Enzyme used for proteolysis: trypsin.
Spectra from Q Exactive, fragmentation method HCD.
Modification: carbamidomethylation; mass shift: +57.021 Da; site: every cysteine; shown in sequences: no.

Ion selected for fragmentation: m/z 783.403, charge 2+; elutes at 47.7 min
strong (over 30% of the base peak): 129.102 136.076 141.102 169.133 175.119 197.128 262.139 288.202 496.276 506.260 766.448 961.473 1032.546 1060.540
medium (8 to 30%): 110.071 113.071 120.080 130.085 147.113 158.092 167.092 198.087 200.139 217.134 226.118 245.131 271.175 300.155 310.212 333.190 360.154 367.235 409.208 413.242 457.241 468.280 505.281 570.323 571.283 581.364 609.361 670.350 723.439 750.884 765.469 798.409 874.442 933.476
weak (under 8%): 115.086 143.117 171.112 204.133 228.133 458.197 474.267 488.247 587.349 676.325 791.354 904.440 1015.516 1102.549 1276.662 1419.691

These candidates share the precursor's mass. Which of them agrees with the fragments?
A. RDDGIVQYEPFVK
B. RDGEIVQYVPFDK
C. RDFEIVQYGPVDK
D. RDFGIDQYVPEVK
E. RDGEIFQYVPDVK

Selected: B, RDGEIVQYVPFDK. Tally of matched b and y ions: 3 for A, 11 for B, 3 for C, 2 for D and 4 for E.

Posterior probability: 99%
Fragment assignments:
506.26,y4
1032.55,a9
136.08,imm(Y)
262.14,y2
1060.54,b9
961.47,b8
129.10,y1-H2O
798.41,b7
300.16,internal GEI
147.11,y1
933.48,a8
360.15,internal PFD
409.21,y3
130.09,y1-NH3
120.08,imm(F)
571.28,b5
670.35,b6
1419.69,b12
488.25,y4-H2O
458.20,b4
1276.66,y11-H2O